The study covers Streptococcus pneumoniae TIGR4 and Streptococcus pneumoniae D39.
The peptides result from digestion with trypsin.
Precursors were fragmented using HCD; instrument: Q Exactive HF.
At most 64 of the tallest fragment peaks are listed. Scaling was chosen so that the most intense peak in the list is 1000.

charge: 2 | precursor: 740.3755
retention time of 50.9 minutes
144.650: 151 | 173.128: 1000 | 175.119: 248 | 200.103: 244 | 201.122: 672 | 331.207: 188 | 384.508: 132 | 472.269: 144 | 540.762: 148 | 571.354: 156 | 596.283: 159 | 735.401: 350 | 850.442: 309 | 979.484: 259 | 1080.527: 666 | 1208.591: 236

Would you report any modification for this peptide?
No reportable modification.

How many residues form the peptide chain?
13 amino acid residues.

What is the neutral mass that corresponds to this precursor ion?
From (m/z − 1.00728) × 2 we get 1478.736 Da.

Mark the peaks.
mz,ion
175.119,y(1) +R
331.207,y(3) +GV
735.401,y(6) +FKE
850.442,y(7) +D
979.484,y(8) +E
1080.527,y(9) +T
540.762,y(9)²⁺
1208.591,y(10) +Q
201.122,b(2) +SL
596.283,y(10)-NH3²⁺
173.128,a(2)
200.103,AQ internal

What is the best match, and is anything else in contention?
  SLAQTEDFKEGVR (prob. 0.99)

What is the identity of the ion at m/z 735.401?
Peak m/z 735.401 -> y(6): the last 6 residues (FKEGVR), charge 1+.

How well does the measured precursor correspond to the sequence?
That is an error of -0.1 ppm, since the calculated m/z is 740.3755.

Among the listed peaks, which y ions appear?
y1, y3, y6, y7, y8, y9 and y10.

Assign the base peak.
m/z 173.128 corresponds to a(2), i.e. the first 2 residues (SL), charge 1+, minus CO.